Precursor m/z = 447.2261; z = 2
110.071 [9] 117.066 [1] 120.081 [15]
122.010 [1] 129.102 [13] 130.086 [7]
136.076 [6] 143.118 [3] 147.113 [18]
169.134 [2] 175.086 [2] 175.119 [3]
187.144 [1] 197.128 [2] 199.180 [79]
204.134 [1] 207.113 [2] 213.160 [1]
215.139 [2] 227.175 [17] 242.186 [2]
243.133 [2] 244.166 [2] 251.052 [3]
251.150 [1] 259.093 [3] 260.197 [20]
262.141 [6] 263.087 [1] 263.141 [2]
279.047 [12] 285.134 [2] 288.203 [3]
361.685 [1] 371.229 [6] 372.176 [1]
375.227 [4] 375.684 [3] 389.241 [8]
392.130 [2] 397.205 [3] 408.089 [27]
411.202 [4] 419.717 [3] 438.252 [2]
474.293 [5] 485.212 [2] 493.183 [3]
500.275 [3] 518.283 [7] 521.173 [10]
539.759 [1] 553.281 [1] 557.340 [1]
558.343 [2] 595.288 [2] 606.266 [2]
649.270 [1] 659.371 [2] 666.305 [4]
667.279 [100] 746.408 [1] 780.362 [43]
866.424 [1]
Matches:
1. LLC[Methylthio]EELK (toss-up, 50%)
2. LIC[Methylthio]EELK (toss-up, 50%)
Neutral mass: 892.438 Da
Fragment ions for the leading candidate: y5 667.279; a2 199.180; y6 780.362; internal-C[Methylthio]EE 408.089; y2 260.197; y1 147.113; b2 227.175; y1-H2O 129.102; internal-C[Methylthio]E 279.047; internal-LC[Methylthio]EE 521.173; y3 389.241; y1-NH3 130.086; y4 518.283; y3-H2O 371.229; internal-C[Methylthio]E-CO 251.052; internal-EE 259.093; y4-H2O 500.275; internal-EL-CO 215.139; internal-EL 243.133; y2-H2O 242.186; internal-LC[Methylthio]E 392.130; internal-LC[Methylthio] 263.087; internal-EEL 372.176; y5-H2O 649.270

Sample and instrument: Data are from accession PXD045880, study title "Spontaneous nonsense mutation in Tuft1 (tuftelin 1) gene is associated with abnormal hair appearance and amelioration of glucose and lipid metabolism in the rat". Organism(s): Rattus norvegicus. Recorded for this sample: strain: BXH6 recombinant inbred; material: liver; genotype: wild type. Proteins were digested with trypsin. Precursors were fragmented using HCD; instrument: Orbitrap Exploris 480.